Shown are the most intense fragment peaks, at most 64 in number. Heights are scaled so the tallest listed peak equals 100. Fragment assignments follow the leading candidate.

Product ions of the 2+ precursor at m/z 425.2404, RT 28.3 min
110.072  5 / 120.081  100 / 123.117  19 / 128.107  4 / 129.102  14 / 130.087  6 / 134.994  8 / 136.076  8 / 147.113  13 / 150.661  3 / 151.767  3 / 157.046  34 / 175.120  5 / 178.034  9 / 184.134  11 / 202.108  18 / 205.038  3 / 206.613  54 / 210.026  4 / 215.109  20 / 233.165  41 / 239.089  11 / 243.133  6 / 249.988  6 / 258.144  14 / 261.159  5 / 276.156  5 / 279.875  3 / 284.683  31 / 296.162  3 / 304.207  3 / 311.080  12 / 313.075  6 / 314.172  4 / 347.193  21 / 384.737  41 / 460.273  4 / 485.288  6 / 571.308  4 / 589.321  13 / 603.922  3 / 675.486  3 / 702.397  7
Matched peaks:
m/z 147.113: y_1+ +K
m/z 276.156: y_2+ +E
m/z 347.193: y_3+ +A
m/z 460.273: y_4+ +I
m/z 589.321: y_5+ +E
m/z 702.397: y_6+ +L
m/z 261.159: b_2+ +FL
m/z 129.102: y_1-H2O+
m/z 130.087: y_1-NH3+
m/z 258.144: y_2-H2O+
m/z 571.308: y_5-H2O+
m/z 233.165: a_2+
m/z 296.162: int. EIA-H2O
m/z 314.172: int. EIA
m/z 120.081: immonium F
What it could be:
1. FLEIAEK: 99%
PTMs: none; Molecular formula: C40H64N8O12; Calculated mass: 848.4644 Da; Matched intensity: 43%; Source protein: Alanine--glyoxylate aminotransferase family protein (PFDSM3638_07380, A0A5C0XQV0); Position in protein: 222-228; Protein's organism: Pyrococcus furiosus; Observed mass: 848.466 Da; Residues the ladder does not order: none

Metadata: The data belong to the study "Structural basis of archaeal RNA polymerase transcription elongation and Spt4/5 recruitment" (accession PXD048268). Species sampled: Pyrococcus furiosus. The sample: strain: HisOnly; material: His-tag affinity eluate from cell lysate; genotype: plasmid expressing 6xHis-tag only; treatment: pulldown bait: His-tag only (control); time: 12 hours growth; medium: half-strength SME with yeast extract, peptone, pyruvate; setting: 95 °C, anaerobic. The protease used was trypsin. The measurements were made on Q Exactive HF.